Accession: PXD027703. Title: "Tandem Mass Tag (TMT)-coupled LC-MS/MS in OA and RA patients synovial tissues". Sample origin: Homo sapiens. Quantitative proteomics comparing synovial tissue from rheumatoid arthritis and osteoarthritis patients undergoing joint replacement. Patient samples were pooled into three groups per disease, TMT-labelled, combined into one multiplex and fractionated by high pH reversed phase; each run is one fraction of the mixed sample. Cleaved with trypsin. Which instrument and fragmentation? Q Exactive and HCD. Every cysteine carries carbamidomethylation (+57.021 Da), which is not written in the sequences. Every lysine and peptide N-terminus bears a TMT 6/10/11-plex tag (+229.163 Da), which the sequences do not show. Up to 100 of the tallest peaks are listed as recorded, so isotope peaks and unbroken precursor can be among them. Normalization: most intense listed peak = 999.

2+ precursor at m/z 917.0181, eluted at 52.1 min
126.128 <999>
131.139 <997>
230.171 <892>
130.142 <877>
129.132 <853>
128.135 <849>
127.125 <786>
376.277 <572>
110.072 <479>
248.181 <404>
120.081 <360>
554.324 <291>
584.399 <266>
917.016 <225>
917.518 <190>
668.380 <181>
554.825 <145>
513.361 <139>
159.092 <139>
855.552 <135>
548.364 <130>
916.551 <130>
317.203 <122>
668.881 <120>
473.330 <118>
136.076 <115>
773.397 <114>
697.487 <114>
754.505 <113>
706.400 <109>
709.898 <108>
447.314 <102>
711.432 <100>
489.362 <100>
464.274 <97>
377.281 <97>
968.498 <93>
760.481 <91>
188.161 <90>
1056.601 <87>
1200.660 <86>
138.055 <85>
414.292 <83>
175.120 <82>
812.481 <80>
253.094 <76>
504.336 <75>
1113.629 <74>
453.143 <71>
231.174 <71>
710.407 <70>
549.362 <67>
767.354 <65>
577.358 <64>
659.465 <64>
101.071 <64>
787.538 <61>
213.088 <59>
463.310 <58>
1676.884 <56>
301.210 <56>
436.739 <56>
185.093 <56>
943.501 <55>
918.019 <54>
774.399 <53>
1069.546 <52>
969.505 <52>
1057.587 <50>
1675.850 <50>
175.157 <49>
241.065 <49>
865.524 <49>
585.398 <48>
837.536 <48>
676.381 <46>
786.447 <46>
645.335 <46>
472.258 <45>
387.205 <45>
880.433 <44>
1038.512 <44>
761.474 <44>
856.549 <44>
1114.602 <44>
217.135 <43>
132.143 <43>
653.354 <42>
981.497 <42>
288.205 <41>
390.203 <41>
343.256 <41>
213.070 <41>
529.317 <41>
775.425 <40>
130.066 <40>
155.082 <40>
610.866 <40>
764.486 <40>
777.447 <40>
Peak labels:
mz,ion
376.277,y1 +K
504.336,y2 +Q
764.486,y4 +FI
317.203,b1 +S
464.274,b2 +F
577.358,b3 +I
706.400,b4 +E
968.498,b6 +FD
1069.546,b7 +T
676.381,y9-H2O++
917.016,precursor++
101.071,immonium Q
120.081,immonium F
230.171,whole tag
126.128,reporter ion
127.125,reporter ion
128.135,reporter ion
129.132,reporter ion
130.142,reporter ion
131.139,reporter ion
132.143,reporter ion M+1
231.174,whole tag M+1
377.281,y1 M+1
917.518,precursor++ M+1
918.019,precursor++ M+2
969.505,b6 M+1
Likeliest peptide: SFIEFDTFIQK, 0.99
Elemental formula: C82[13C]8H135N15[15N]2O23; Calculated mass: 1832.0126 Da; Share of listed intensity explained: 57%; Cleavages seen: 8 of 10; From protein: Vesicle-trafficking protein SEC22b (SEC22B, O75396); Protein positions: 111-121; Species: Homo sapiens; Observed mass: 1832.022 Da; Cleavage: one end was not made by the enzyme; Residues the ladder does not order: F5-D6, F8-I9